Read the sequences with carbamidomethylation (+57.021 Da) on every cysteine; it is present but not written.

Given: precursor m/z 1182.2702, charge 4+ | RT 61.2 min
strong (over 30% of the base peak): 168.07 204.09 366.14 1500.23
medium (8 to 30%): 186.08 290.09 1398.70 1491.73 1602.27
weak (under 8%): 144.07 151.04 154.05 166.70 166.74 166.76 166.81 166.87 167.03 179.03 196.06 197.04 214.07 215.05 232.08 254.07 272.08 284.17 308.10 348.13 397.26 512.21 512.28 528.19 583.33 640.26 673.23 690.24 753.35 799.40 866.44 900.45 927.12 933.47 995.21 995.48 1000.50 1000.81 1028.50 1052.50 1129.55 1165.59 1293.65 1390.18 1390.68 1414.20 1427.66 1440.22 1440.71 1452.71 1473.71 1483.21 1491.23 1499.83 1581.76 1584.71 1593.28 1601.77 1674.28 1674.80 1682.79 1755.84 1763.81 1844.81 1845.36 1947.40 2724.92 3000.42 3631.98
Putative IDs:
  GDTHTQILEGLQFN[+1929.6719]LTQTSEADIHK | 0.90
Modifications: an N-glycan of composition HexNAc4Hex5NeuGc1 on N14
Molecular formula: C193H309N39O97
Matched intensity: 81%
Cleavages seen: 17 of 24
Assigned peaks: 144.07 is oxonium HexNAc fragment, 168.07 is oxonium HexNAc-2H2O, 186.08 is oxonium HexNAc-H2O, 204.09 is oxonium HexNAc, 284.17 is y2, 290.09 is oxonium NeuGc-H2O, 308.10 is oxonium NeuGc, 366.14 is oxonium HexHexNAc, 397.26 is y3, 512.21 is b5, 512.28 is y4, 528.19 is oxonium Hex2HexNAc, 583.33 is y5, 640.26 is b6, 753.35 is b7, 799.40 is y7, 866.44 is b8, 900.45 is y8, 995.48 is b9, 1000.50 is Y1 3+, 1028.50 is y9, 1052.50 is b10, 1129.55 is y10, 1165.59 is b11, 1293.65 is b12, 1398.70 is Y0 2+, 1440.71 is b13, 1500.23 is Y1 2+, 1601.77 is Y2 2+, 1602.27 is Y2 2+ iso1, 1682.79 is Y3 2+, 1763.81 is Y4 2+

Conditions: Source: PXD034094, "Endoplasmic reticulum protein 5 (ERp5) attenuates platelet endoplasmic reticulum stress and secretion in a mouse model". The sample material stems from Mus musculus. The study asks how loss of the intracellular protein disulphide isomerase ERp5 (Pdia6) affects platelet ER stress and secretion, using mice with a platelet-specific ERp5 knockout (Pf4Cre+/ERp5fl/fl) and wild-type controls. Platelet lysates and thrombin-activated releasates were profiled by label-free proteomics. Washed mouse platelets stimulated with thrombin (0.5 U/ml, 5 min); releasate and pellet lysed in SDC, reduced, alkylated, trypsin-digested, StageTip cleanup; nanoLC C18 50 cm, 70 min gradient, Orbitrap DDA top-20 HCD. Sample details: genotype: wild type; material: platelet releasate; treatment: thrombin 0.5 U/ml; time: 5 min; sex: male. Proteolysis was carried out with trypsin. Instrument: Q Exactive HF, HCD.